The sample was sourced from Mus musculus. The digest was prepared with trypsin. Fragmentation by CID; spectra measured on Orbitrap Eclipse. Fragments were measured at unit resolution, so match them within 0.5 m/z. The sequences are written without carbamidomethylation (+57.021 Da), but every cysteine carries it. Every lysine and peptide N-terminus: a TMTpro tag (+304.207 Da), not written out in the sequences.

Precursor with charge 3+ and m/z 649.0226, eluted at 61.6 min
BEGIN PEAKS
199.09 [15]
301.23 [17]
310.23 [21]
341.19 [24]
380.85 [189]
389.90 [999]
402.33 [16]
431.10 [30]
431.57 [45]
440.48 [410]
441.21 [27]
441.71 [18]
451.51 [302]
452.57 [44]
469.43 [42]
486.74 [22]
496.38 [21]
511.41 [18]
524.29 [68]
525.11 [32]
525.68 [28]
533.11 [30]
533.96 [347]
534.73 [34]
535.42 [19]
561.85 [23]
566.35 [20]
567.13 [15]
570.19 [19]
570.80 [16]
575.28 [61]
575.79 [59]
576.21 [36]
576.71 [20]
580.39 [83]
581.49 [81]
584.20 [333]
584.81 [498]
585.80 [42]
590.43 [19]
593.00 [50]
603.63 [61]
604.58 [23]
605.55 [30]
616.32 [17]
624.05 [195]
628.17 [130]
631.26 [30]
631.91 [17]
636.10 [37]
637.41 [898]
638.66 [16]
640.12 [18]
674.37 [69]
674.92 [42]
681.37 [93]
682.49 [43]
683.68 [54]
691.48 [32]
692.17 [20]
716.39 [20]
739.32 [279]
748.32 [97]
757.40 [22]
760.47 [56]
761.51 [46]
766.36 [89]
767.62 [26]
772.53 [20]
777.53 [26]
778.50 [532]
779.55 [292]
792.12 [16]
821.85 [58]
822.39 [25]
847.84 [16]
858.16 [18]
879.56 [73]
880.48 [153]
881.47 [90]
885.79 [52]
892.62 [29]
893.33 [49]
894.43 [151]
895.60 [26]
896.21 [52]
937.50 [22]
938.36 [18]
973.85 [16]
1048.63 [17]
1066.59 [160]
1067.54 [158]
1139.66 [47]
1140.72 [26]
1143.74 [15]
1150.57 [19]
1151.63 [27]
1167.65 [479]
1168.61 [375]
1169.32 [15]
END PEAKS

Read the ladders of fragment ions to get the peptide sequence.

The precursor ion at m/z 649.0226 carries charge 3+, so its neutral mass is 1944.046 Da.

y fragments, read from the C-terminus, starting with one water and one proton (19.018):
y1 451.51: +432.49 = K(+304.21)
y2 580.39: +128.88 = E
y3 681.37: +100.98 = T
y4 778.50: +97.13 = P
y5 879.56: +101.06 = T
From the final y ion to the whole peptide (MH+): 1065.49 = a stretch that the mass alone does not identify

b series (read from the N-terminus; start 1.007, a proton):
b(n) 766.36: +765.35 = a stretch that the mass alone does not identify
b(n) 880.48: +114.12 = N
b(n) 937.50: +57.02 = G
b(n) 1066.59: +129.09 = E
b(n) 1167.65: +101.06 = T

Partial sequence: <765.35>NGETPTEK.

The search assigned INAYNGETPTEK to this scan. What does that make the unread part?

765.35 = [TMTpro]-INAY (calculated 765.435)
Total: 1944.045 Da calculated, 1944.046 Da from the precursor.

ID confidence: confident
Labelled peaks:
ion	m/z
y(3)^2	341.19
y(4)^2	389.90
y(5)^2	440.48
y(1)	451.51
y(1) M+1	452.57
b(6)^2	469.43
b(7)^2	533.96
y(2)	580.39
b(8)^2	584.20
b(9)-H2O^2	624.05
y(3)	681.37
y(3) M+1	682.49
b(11)-H2O^2 or b(11)-NH3^2	739.32
b(11)^2 or b(4)-H2O	748.32
y(4)-H2O	760.47
b(4)	766.36
y(4)	778.50
y(4) M+1	779.55
y(5)	879.56
b(5)	880.48
b(5) M+1	881.47
b(6)	937.50
b(7)	1066.59
b(8)	1167.65
b(8) M+1	1168.61